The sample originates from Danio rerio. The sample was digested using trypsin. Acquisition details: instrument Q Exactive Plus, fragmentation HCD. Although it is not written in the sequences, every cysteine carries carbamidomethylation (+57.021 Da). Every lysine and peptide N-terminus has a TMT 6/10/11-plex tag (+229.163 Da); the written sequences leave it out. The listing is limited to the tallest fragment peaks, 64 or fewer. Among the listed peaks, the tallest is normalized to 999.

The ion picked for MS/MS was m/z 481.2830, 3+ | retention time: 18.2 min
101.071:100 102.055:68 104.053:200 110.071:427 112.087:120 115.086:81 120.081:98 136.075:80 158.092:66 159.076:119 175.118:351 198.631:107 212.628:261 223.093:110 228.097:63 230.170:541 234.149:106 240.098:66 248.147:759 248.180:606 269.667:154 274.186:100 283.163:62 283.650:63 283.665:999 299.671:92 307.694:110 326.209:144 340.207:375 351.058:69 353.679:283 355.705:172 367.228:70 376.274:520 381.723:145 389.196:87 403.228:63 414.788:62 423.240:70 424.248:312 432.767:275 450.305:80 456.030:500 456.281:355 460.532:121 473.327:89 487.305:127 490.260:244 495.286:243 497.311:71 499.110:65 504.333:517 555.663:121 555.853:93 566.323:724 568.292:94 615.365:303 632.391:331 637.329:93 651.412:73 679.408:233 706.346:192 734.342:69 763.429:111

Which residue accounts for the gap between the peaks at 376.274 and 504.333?
The residue matching the gap of 128.059 is glutamine (Q), residue mass 128.059.

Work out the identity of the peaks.
101.071	immonium Q
104.053	immonium M
110.071	immonium H
212.628	b2(2+)
230.170	intact tag
248.147	b3(2+)
283.665	b4(2+)
340.207	b5(2+)
376.274	y1
424.248	b2
487.305	y2-17
495.286	b3
504.333	y2
566.323	b4
615.365	y3-17
632.391	y3
651.412	a5
679.408	b5
763.429	y4

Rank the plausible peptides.
* GHAALMQQK - very high

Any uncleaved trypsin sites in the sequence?
No, none.

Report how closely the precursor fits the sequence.
Calc. m/z 481.2832, error -0.4 ppm.